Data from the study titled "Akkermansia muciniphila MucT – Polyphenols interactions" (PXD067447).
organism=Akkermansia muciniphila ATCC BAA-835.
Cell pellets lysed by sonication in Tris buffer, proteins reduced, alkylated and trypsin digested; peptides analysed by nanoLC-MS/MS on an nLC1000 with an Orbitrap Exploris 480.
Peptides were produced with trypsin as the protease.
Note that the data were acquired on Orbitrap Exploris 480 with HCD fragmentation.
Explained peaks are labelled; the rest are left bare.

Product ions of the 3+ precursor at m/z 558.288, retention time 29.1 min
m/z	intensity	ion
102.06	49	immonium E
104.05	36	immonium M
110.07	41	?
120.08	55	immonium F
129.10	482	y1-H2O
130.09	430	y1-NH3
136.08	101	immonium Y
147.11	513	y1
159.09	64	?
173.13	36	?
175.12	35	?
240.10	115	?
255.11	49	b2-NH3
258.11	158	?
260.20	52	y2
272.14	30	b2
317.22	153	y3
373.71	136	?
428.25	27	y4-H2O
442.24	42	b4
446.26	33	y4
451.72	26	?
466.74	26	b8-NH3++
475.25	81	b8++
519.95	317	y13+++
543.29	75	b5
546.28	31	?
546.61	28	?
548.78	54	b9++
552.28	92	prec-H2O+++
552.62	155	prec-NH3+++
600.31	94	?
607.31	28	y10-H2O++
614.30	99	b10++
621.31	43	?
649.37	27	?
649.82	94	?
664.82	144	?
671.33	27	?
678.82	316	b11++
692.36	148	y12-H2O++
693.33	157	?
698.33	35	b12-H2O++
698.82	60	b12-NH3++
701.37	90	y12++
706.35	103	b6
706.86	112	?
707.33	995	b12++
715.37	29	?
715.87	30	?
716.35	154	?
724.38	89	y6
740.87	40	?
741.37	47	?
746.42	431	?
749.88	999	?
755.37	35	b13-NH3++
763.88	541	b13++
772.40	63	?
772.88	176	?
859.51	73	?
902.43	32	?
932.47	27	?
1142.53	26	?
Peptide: DRGLTYSRFMEGLK
Probability: 0.99
Could also be: none
Mods: none
Calculated mass: 1671.8403 Da
Share of listed intensity explained: 61%
Cleavages seen: 11 of 13
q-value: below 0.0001
Neutral mass: 1671.842 Da
Order taken from the database: G3-L4, S7-R8